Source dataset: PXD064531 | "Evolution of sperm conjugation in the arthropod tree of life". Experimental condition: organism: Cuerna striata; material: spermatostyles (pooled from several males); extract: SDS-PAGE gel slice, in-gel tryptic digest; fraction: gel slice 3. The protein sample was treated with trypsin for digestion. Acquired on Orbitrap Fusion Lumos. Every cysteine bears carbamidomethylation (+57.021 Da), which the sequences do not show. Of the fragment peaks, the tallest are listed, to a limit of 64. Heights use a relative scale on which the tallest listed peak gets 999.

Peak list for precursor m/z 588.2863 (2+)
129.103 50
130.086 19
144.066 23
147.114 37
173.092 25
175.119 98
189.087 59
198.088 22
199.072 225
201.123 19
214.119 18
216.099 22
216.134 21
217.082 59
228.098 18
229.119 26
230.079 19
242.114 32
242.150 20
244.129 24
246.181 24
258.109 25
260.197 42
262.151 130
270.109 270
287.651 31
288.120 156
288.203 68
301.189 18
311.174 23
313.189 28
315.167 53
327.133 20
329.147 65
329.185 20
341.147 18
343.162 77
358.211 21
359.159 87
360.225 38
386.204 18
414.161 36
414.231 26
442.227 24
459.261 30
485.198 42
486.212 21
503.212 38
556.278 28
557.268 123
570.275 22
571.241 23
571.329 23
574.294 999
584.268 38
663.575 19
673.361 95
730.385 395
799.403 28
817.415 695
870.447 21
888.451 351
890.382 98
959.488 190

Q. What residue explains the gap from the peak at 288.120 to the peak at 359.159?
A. The interval measures 71.039 and matches alanine (A), residue mass 71.037.

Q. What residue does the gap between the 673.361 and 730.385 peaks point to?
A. The difference is 57.024, which corresponds to glycine (G), residue mass 57.021.

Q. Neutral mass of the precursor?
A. Take the m/z, subtract 1.00728, multiply what remains by 2, and you get 1174.558 Da.

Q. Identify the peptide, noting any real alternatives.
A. DTAASGVPTSNR [0.99]

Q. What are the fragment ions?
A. 175.119 [y1] | 574.294 [y5] | 673.361 [y6] | 730.385 [y7] | 817.415 [y8] | 888.451 [y9] | 959.488 [y10] | 217.082 [b2] | 288.120 [b3] | 359.159 [b4] | 503.212 [b6] | 556.278 [y5-H2O] | 557.268 [y5-NH3] | 799.403 [y8-H2O] | 870.447 [y9-H2O] | 199.072 [b2-H2O] | 270.109 [b3-H2O] | 341.147 [b4-H2O] | 485.198 [b6-H2O] | 584.268 [b7-H2O] | 189.087 [a2] | 173.092 [int. TA] | 198.088 [int. ASG-H2O] | 216.099 [int. ASG] | 244.129 [int. TAA] | 315.167 [int. ASGV]